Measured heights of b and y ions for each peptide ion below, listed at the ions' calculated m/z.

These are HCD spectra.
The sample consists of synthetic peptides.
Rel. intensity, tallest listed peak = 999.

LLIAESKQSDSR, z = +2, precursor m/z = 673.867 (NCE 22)
175.119	40	y1
227.175	240	b2
262.151	999	y2
340.259	120	b3
411.297	60	b4
464.210	60	y4
504.241	180	y9(2+)
540.339	60	b5
560.783	539	y10(2+)
592.269	150	y5
617.325	70	y11(2+)
627.371	50	b6
720.363	80	y6
755.466	70	b7
807.396	250	y7
936.438	130	y8
1007.475	210	y9
1085.584	679	b10
1120.559	70	y10

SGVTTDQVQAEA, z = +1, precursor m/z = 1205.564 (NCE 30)
244.129	204	b3
345.177	329	b4
418.193	193	y4
561.251	579	b6
689.310	931	b7
788.378	999	b8
916.437	272	b9
987.474	295	b10

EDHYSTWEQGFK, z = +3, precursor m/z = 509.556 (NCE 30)
147.113	260	y1
240.134	30	y4(2+)
294.181	140	y2
351.203	410	y3
382.136	260	b3
397.695	50	y6(2+)
460.183	20	b7(2+)
479.261	400	y4
545.199	230	b4
573.267	100	y9(2+)
608.304	999	y5
632.231	150	b5
733.279	230	b6
794.383	330	y6
895.431	30	y7
919.358	110	b7
1048.401	10	b8

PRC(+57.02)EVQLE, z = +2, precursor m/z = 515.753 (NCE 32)
148.060	300	y1
254.161	50	b2
261.145	280	y2
272.121	90	b4(2+)
321.655	130	b5(2+)
385.684	280	b6(2+)
414.192	30	b3
442.226	30	b7(2+)
543.234	410	b4
642.303	549	b5
770.361	999	b6
883.445	110	b7

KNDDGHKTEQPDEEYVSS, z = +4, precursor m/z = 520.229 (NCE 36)
106.050	692	y1
193.082	999	y2
243.145	38	b2
334.143	19	b6(2+)
358.172	77	b3
455.872	115	b12(3+)
473.199	154	b4
498.887	173	b13(3+)
513.236	58	b9(2+)
530.221	58	b5
535.906	38	y14(3+)
541.901	192	b14(3+)
577.265	269	b10(2+)
596.255	38	b15(3+)
625.792	38	b11(2+)
667.279	115	b6
683.305	230	b12(2+)
747.826	307	b13(2+)
803.355	192	y14(2+)
812.348	941	b14(2+)
893.879	250	b15(2+)
1025.465	38	b9
1153.523	58	b10

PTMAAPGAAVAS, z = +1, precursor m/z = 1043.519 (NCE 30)
199.108	80	b2
330.148	120	b3
401.185	340	b4
472.222	320	b5
569.275	50	b6
572.304	999	y7
626.297	80	b7
643.341	100	y8
697.334	210	b8
768.371	210	b9
867.439	70	b10

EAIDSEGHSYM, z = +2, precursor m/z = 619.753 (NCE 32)
150.058	240	y1
201.087	629	b2
313.122	70	y2
314.171	40	b3
519.714	40	y9(2+)
537.213	160	y4
594.234	250	y5
723.277	150	y6
810.309	519	y7
925.336	999	y8
1038.420	300	y9

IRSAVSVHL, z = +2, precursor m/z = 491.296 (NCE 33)
132.102	20	y1
269.161	400	y2
307.685	10	b6(2+)
368.229	20	y3
425.748	200	b8(2+)
434.754	160	y8(2+)
455.261	10	y4
527.330	40	b5
614.362	220	b6
712.399	30	y7
713.430	999	b7

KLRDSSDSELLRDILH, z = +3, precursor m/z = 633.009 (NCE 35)
156.077	999	y1
269.161	80	y2
382.245	20	y3
398.287	20	b3
401.706	20	b7(2+)
440.274	30	y7(2+)
445.222	10	b8(2+)
509.744	30	b9(2+)
513.314	30	b4
548.311	50	y9(2+)
566.286	30	b10(2+)
653.373	20	y5
692.857	10	y12(2+)
700.878	30	b12(2+)
750.370	70	y13(2+)
758.392	539	b13(2+)
766.457	40	y6
802.405	130	b7
814.934	320	b14(2+)
871.476	500	b15(2+)
879.541	30	y7
1018.480	40	b9

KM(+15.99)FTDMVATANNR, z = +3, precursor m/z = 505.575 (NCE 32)
175.119	110	y1
276.138	20	b2
288.148	70	y5(2+)
289.162	40	y2
403.205	240	y3
435.198	20	b7(2+)
474.242	460	y4
524.254	20	b4
575.290	769	y5
639.281	430	b5
646.327	999	y6
745.395	90	y7
770.321	669	b6
869.390	130	b7
940.427	40	b8

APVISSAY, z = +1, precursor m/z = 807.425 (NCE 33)
169.097	390	b2
182.081	80	y1
253.118	70	y2
268.166	999	b3
340.150	30	y3
381.250	330	b4
427.182	30	y4
468.282	140	b5
540.266	50	y5
555.314	50	b6
626.351	50	b7
736.388	30	y7